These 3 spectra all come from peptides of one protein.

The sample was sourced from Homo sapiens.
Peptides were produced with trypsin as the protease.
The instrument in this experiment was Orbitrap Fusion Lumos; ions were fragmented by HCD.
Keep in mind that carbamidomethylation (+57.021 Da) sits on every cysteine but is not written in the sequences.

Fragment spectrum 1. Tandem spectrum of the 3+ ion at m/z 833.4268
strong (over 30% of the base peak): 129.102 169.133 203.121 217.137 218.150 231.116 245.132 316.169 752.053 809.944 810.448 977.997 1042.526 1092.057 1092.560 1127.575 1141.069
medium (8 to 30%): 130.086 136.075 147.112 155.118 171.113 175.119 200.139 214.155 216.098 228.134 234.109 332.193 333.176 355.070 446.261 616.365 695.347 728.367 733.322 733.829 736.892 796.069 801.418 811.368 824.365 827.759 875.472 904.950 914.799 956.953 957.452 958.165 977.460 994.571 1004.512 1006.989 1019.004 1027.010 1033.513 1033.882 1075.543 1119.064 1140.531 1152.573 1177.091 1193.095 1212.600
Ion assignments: 1127.575 (y20++); 217.137 (a2); 1042.526 (y18++); 316.169 (b3); 245.132 (b2); 218.150 (y2); 1092.560 (y19++ isotope); 1141.069 (b20++); 752.053 (y20+++); 129.102 (y1-H2O); 977.997 (y17++); 1092.057 (y19++); 827.759 (precursor-NH3+++); 1212.600 (y11); 446.261 (y4); 1033.513 (y18-H2O++); 147.112 (y1); 616.365 (y6); 1027.010 (b18++); 171.113 (internal-AV); 130.086 (y1-NH3); 333.176 (y3); 1119.064 (y20-NH3++); 1075.543 (y10); 1004.512 (y9); 875.472 (y8); 1193.095 (y21++); 200.139 (y2-H2O); 728.367 (y13++)
Best hit: LMAVEEELKKDHAEMQAVIDAK
P(correct): 99%

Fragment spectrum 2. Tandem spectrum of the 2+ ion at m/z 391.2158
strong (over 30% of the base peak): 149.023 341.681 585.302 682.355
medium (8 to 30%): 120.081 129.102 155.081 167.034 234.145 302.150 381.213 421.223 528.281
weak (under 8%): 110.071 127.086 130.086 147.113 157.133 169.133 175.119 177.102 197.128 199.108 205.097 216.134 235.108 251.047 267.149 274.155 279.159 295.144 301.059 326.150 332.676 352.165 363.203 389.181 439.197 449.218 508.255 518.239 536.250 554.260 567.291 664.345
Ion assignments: 341.681 (y6++); 585.302 (y5); 682.355 (y6); 302.150 (internal-PGF); 381.213 (y3); 234.145 (y2); 120.081 (Imm-F); 528.281 (y4); 155.081 (internal-PG); 129.102 (y1-H2O); 147.113 (y1); 449.218 (internal-PGFF); 169.133 (a2); 130.086 (y1-NH3); 177.102 (internal-GF-CO); 216.134 (y2-H2O); 536.250 (internal-PGFFS); 352.165 (internal-GFF); 205.097 (internal-GF); 332.676 (y6-H2O++); 567.291 (y5-H2O); 664.345 (y6-H2O); 197.128 (b2); 439.197 (internal-GFFS); 235.108 (internal-FS); 127.086 (internal-PG-CO); 267.149 (internal-FF-CO); 363.203 (y3-H2O); 295.144 (internal-FF)
Best hit: VPGFFSK
P(correct): 99%

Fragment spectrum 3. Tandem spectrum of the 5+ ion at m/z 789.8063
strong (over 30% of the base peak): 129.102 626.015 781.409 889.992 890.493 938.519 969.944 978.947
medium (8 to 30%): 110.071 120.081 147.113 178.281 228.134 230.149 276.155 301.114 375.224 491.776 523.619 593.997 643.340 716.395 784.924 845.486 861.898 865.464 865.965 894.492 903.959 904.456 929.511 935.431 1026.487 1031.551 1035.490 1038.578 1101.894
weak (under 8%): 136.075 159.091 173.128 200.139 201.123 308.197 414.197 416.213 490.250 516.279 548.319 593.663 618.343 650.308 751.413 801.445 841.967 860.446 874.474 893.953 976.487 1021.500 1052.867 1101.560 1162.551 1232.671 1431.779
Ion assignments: 938.519 (y16++); 626.015 (y16+++); 129.102 (y1-H2O); 890.493 (y15++ isotope); 889.992 (y15++); 969.944 (b16-H2O++); 781.409 (y6); 978.947 (b16++); 861.898 (b14++); 110.071 (Imm-H); 120.081 (Imm-F); 784.924 (y13++); 230.149 (b2); 894.492 (y7); 1101.894 (y27+++ isotope); 1026.487 (b17-H2O++); 1035.490 (b17++); 935.431 (b15++); 228.134 (internal-NI); 1031.551 (y8); 1038.578 (y18++); 716.395 (y12++); 147.113 (y1); 301.114 (internal-ADN); 523.619 (y13+++); 593.997 (y15+++ isotope); 643.340 (b6); 375.224 (y3); 929.511 (y16-H2O++); 276.155 (y2); 201.123 (internal-SL); 1431.779 (y12); 308.197 (internal-LPP); 173.128 (internal-SL-CO); 490.250 (y4); 416.213 (b4); 548.319 (internal-PLHSI); 159.091 (Imm-W); 976.487 (b8); 1101.560 (y27+++); 414.197 (internal-ADNI); 136.075 (Imm-Y); 516.279 (y8++); 200.139 (internal-KA); 593.663 (y15+++); 618.343 (y5); 650.308 (b11++); 1162.551 (b10)
Best hit: TKADNIFWGEHFEFFSLPPLHSITVHIYKDVEK
P(correct): 99%

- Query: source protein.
  Ras GTPase-activating protein nGAP (RASAL2, Q9UJF2).

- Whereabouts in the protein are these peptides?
  VPGFFSK (39-45), TKADNIFWGEHFEFFSLPPLHSITVHIYKDVEK (205-237), LMAVEEELKKDHAEMQAVIDAK (1057-1078).

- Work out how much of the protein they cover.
  covered=62; length=1139 residues; coverage=5%